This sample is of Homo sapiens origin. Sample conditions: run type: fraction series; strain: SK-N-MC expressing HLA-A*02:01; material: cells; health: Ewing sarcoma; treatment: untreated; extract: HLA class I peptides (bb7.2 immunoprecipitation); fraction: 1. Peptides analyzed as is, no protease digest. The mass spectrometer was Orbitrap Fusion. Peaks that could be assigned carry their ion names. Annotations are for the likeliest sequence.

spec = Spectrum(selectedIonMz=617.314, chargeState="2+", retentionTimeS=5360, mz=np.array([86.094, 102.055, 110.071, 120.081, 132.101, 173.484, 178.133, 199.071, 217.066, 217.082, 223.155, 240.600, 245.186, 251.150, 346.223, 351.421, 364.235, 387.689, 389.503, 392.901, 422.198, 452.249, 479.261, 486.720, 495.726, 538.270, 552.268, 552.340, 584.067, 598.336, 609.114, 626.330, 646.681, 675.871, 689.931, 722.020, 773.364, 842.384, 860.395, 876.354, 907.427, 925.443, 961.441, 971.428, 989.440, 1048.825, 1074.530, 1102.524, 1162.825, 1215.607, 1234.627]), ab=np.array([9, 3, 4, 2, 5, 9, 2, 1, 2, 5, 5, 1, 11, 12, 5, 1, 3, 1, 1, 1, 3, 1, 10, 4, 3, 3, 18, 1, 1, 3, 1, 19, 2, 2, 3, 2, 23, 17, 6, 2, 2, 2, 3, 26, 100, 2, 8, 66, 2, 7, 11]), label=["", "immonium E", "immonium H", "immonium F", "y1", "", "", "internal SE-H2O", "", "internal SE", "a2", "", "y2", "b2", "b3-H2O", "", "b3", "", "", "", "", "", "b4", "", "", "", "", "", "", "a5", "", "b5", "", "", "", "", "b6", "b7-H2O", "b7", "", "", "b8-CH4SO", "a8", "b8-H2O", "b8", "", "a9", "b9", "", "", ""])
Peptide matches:
1) HLIDFM(ox)SEIL (very strong)
PTMs: oxidation on M6
Share of listed intensity explained: 78%
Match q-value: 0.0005
Protein: Condensin complex subunit 2 (NCAPH, Q15003)
Order not fixed by the main ion series: H1-L2